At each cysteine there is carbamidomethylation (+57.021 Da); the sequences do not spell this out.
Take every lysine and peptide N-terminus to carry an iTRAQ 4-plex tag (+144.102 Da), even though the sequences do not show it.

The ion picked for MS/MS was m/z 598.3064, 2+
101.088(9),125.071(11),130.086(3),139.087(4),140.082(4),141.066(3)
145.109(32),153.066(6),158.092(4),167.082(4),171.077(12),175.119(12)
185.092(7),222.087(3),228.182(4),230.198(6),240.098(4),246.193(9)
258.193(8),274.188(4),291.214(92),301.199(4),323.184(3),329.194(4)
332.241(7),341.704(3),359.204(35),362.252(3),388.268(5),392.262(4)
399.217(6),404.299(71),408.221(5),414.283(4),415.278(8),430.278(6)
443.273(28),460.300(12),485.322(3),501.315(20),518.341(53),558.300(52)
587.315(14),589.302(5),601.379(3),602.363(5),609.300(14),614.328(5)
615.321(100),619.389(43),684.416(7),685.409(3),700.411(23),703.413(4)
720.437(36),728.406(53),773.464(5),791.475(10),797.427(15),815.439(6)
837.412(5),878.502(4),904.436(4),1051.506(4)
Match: FTTDLDSPR [strong]
Modified residues: only the fixed ones
Calculated monoisotopic mass: 1194.6003 Da
Mass error: -1.7 ppm
Neutral mass: 1194.598 Da
Order not fixed by the main ion series: T2-D4, L5-D6, S7-P8
Ions assigned: 145.11 [whole tag], 158.09 [y1-NH3], 175.12 [y1], 359.20 [y3], 587.32 [y5], 589.30 [precursor-H2O^2], 609.30 [b4], 837.41 [b6], 904.44 [y8]

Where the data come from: organism=Homo sapiens. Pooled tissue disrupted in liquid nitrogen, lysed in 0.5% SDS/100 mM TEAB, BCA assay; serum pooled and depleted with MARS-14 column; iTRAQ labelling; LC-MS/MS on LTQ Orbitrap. The sample: material: brain vessel tissue; groups in itraq mix: control and three intracranial aneurysm subgroups (pooled). The protein sample was treated with trypsin for digestion. Acquisition details: instrument LTQ Orbitrap, fragmentation HCD.